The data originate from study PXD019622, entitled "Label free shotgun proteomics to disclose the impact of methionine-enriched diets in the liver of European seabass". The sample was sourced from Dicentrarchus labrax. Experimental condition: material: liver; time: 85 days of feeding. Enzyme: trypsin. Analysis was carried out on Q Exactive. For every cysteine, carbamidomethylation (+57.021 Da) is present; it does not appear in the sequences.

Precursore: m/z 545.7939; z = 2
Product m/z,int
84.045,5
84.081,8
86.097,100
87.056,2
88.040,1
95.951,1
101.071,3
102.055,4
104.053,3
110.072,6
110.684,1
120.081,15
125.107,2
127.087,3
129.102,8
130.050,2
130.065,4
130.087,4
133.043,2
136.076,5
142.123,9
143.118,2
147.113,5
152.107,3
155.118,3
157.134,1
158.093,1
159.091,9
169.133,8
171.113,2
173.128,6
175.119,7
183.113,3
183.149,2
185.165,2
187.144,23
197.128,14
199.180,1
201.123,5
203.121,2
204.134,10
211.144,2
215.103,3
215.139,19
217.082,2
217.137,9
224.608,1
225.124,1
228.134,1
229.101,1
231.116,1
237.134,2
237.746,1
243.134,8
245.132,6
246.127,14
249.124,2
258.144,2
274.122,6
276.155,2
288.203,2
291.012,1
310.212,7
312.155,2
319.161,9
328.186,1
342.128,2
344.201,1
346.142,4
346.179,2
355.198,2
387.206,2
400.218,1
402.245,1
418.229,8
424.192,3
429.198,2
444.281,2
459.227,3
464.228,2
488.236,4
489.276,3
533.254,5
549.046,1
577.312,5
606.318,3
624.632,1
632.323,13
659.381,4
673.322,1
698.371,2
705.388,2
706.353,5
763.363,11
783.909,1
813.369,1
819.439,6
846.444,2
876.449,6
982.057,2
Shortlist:
- LTLMVDVDGK (99%)
Modified residues: none | Molecular formula: C47H83N11O16S | Share of listed intensity explained: 56% | Bond coverage: 8 of 9 | From protein: Lectin, mannose-binding 2-like b (LOC127375564, A0A8P4KPY5) | Protein positions: 214-223 | Residues whose order the peaks leave open: L1-T2
Identified fragments: 147.11 (y1 +K) | 204.13 (y2 +G) | 319.16 (y3 +D) | 418.23 (y4 +V) | 533.25 (y5 +D) | 632.32 (y6 +V) | 763.36 (y7 +M) | 876.45 (y8 +L) | 215.14 (b2 +LT) | 129.10 (y1-18) | 130.09 (y1-17) | 400.22 (y4-18) | 197.13 (b2-18) | 310.21 (b3-18) | 187.14 (a2) | 203.12 (int MV-28) | 215.10 (int VD) | 217.14 (int LM-28) | 231.12 (int MV) | 245.13 (int LM) | 344.20 (int LMV) | 346.14 (int MVD) | 346.18 (int TLM) | 429.20 (int VDVD) | 459.23 (int LMVD) | 84.08 (imm K-17) | 86.10 (imm L/I) | 88.04 (imm D) | 104.05 (imm M)
Probably co-isolated: CLIEIMASR/2 at m/z 546.78, with 175.12 (y1) | 274.12 (b2) | 387.21 (b3) | 464.23 (y4) | 577.31 (y5) | 706.35 (y6) | 819.44 (y7)